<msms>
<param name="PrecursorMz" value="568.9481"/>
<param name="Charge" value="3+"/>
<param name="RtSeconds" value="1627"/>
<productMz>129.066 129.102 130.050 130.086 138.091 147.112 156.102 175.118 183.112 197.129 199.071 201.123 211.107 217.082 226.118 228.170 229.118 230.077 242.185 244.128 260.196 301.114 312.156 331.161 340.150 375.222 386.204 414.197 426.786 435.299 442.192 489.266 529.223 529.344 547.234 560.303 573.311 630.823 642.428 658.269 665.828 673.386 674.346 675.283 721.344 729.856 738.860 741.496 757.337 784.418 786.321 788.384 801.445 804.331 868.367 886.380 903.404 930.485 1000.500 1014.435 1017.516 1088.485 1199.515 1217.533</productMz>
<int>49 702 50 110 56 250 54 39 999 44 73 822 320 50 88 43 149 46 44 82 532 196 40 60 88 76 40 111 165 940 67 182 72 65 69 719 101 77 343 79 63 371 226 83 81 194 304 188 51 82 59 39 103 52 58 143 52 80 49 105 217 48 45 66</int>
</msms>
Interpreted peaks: 147.11 y1, 260.20 y2, 375.22 y3, 489.27 y4, 560.30 y5, 673.39 y6, 801.45 y7, 930.49 y8, 1017.52 y9, 573.31 y10 2+, 630.82 y11 2+, 674.35 y12 2+, 738.86 y13 2+, 229.12 b2, 129.10 y1-H2O, 130.09 y1-NH3, 242.19 y2-H2O, 784.42 y7-NH3, 1000.50 y9-NH3, 665.83 y12-NH3 2+, 729.86 y13-H2O 2+, 211.11 b2-H2O, 340.15 b3-H2O, 757.34 b7-H2O, 886.38 b8-H2O, 1014.44 b9-H2O, 201.12 a2, 199.07 internal ES-H2O, 217.08 internal ES, 230.08 internal ND, 244.13 internal DK, 301.11 internal AND, 331.16 internal SDK, 414.20 internal IAND
Assignment: EVESDKSEQIANDIK [near certain]
Calculated monoisotopic mass: 1703.8214 Da
Precursor mass error: +0.6 ppm
Backbone bonds with an ion: 13 of 14
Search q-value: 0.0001
Species: Saccharomyces cerevisiae
Measured neutral mass: 1703.822 Da

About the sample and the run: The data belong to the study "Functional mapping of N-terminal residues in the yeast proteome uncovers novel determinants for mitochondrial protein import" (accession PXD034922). This sample is of Saccharomyces cerevisiae origin. Experimental condition: strain: BY4741; material: cells; genotype: ARD1-protein A tagged; treatment: bait Ard1p (NatA); extract: IgG affinity purification of translating ribosomes (sel-TRAP). Peptides were produced with trypsin as the protease. The peptide ions were fragmented by HCD; the mass spectrometer was Q Exactive.